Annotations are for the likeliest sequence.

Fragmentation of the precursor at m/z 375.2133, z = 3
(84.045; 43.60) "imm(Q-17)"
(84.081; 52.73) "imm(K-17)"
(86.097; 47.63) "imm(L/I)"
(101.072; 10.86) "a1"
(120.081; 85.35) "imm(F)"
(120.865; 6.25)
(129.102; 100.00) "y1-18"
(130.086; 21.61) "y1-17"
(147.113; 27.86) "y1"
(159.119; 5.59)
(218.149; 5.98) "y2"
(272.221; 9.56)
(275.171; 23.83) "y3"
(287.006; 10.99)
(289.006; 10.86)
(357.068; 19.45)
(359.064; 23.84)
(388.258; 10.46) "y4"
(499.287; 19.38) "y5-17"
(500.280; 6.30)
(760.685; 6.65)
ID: QGFKFQLGAK (prob. 90%)
Calculated mass: 1122.6186 Da
Error: -0.5 ppm
Cleavages seen: 4 of 9
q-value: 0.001
Protein match: Dihydrolipoyl dehydrogenase (CCNA_00346, A0A0H3C3C8)
Protein positions: 228-237
Taxon: Caulobacter vibrioides
Residues whose order the peaks leave open: Q1-Q6

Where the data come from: Sample origin: Caulobacter vibrioides. The sample: strain: NA1000 derivative; material: cells; extract: anti-FLAG co-immunoprecipitation after formaldehyde crosslinking. Enzymatic digestion was performed using trypsin. Spectra from Q Exactive Plus, fragmentation method HCD.